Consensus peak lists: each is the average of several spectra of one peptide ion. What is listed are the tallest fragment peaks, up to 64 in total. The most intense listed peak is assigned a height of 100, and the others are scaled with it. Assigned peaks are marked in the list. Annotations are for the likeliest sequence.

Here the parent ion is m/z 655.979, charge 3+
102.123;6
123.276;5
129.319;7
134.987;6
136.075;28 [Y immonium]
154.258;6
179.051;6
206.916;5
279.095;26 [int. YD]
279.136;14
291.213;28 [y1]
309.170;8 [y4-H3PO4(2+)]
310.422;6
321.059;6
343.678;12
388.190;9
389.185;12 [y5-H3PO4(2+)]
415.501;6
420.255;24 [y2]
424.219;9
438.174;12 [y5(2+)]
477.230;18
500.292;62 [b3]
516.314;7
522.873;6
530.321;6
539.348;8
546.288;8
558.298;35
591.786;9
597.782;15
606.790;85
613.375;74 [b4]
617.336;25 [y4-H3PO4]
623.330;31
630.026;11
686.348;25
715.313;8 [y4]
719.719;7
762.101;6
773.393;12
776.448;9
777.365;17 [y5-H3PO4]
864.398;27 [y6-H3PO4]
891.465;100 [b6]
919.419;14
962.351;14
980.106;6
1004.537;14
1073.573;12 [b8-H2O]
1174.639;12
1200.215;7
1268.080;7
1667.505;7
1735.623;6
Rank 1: (+144.10)-NIQIYDISC(+57.02)S(+79.97)QEK(+144.10), 0.99
Modified residues: an iTRAQ 4-plex tag on the N-terminus, carbamidomethylation on C9, phosphorylation on S10 and an iTRAQ 4-plex tag on K13

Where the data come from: Source organism: Plasmodium falciparum. Peptides were fragmented with HCD.